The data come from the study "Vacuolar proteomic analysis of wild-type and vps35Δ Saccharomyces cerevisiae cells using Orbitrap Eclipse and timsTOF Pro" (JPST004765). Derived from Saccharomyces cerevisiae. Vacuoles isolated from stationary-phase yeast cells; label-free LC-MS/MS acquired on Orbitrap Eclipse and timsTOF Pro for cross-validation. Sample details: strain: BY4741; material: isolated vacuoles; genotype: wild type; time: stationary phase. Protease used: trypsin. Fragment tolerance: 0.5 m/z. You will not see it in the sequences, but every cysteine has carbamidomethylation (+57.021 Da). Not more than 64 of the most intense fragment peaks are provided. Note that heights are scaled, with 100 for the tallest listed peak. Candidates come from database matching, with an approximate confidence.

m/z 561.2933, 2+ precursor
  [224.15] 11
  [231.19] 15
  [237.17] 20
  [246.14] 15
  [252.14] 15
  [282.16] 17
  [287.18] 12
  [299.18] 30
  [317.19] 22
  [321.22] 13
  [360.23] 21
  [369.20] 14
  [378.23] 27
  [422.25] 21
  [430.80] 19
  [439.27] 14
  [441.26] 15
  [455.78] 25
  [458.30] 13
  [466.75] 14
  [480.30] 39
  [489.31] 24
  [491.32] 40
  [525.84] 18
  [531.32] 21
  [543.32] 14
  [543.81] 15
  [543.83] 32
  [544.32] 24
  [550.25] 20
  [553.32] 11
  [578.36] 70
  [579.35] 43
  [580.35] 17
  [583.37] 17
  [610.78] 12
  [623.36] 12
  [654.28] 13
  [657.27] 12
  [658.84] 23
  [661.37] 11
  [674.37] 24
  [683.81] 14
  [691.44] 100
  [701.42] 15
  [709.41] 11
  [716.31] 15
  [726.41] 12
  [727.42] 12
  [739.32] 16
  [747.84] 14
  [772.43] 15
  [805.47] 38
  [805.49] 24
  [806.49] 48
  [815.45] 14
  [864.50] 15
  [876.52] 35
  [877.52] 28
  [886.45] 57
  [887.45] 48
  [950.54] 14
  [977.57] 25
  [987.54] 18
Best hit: GSTANLSLGSSK (very high)
Mods: none
Calculated mass: 1120.5724 Da
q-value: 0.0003
Neutral mass: 1120.572 Da
Order not fixed by the main ion series: G1-S2, S10-K12
Matched peaks:
  246.14 b3
  299.18 b4-H2O
  317.19 b4
  321.22 y3
  360.23 y4-H2O
  378.23 y4
  489.31 y10(2+)
  491.32 y5
  544.32 b6
  578.36 y6
  674.37 y7-NH3
  691.44 y7
  726.41 b8-H2O
  727.42 b8-NH3
  805.47 y8
  876.52 y9
  977.57 y10